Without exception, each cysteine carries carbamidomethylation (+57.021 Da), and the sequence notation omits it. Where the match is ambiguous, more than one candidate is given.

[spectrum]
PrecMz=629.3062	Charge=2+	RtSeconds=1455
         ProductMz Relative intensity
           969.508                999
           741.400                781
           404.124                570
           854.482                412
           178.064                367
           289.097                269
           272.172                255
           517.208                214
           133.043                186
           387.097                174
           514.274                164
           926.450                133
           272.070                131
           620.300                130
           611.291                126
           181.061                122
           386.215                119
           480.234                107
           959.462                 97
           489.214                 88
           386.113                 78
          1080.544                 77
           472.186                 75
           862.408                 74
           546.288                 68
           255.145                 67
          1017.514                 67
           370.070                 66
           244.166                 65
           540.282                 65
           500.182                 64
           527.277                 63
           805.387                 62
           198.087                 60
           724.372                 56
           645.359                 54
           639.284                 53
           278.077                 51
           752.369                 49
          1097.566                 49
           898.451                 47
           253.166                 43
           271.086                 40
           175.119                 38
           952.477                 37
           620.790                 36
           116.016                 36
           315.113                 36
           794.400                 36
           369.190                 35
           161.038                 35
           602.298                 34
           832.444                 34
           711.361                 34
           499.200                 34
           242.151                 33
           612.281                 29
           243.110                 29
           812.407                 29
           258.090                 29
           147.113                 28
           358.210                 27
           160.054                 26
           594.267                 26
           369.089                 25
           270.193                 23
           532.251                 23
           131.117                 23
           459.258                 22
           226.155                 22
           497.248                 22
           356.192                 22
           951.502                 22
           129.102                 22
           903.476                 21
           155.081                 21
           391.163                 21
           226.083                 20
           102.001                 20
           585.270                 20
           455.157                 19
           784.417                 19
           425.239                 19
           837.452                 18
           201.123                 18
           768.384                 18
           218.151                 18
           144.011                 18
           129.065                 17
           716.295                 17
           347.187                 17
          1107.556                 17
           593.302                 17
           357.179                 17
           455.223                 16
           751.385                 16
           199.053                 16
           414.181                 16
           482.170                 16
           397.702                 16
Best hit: CQDLINQNPR, probability 99%
Modified residues: only the fixed ones
Precursor error: +3.7 ppm
Bond coverage: 8 of 9
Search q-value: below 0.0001
Protein match: Chloroplast lumen common family protein (KIW84_052083, A0A9D4WP59)
Residues: 270-279
Organism: Pisum sativum
Precursor neutral mass: 1256.598 Da
Residues whose order the peaks leave open: I5-N6
Annotated peaks: 133.043 = a1, 175.119 = y1, 243.110 = internal-NQ, 255.145 = y2-NH3, 271.086 = b2-H2O, 272.070 = b2-NH3, 272.172 = y2, 289.097 = b2, 356.192 = internal-INQ, 357.179 = internal-QDL, 369.190 = y3-NH3, 386.113 = b3-H2O, 386.215 = y3, 387.097 = b3-NH3, 404.124 = b3, 489.214 = a4, 497.248 = y4-NH3, 499.200 = b4-H2O, 500.182 = b4-NH3, 514.274 = y4, 517.208 = b4, 540.282 = y9-H2O^2+, 611.291 = y5-NH3, 612.281 = b5-H2O, 620.300 = prec-H2O^2+, 620.790 = prec-NH3^2+, 724.372 = y6-NH3, 741.400 = y6, 837.452 = y7-NH3, 854.482 = y7, 951.502 = y8-H2O, 952.477 = y8-NH3, 969.508 = y8, 1080.544 = y9-NH3, 1097.566 = y9
Likely co-fragmented peptide: IRPCPSTNPGCVSTNPK, 3+, precursor 628.97. Ions: 147.113 = y1, 244.166 = y2, 270.193 = b2, 358.210 = y3, 459.258 = y4, 527.277 = b4, 546.288 = y5, 645.359 = y6, 711.361 = b6, 805.387 = y7, 812.407 = b7, 862.408 = y8, 926.450 = b8, 959.462 = y9

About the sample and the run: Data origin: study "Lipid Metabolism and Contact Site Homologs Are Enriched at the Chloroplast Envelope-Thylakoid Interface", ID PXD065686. The sample was prepared from Lathyrus oleraceus. Sample conditions: material: chloroplast membrane fraction; extract: sucrose gradient membrane fraction, in-gel tryptic digest. Digestion enzyme: trypsin. Instrument: Orbitrap Eclipse.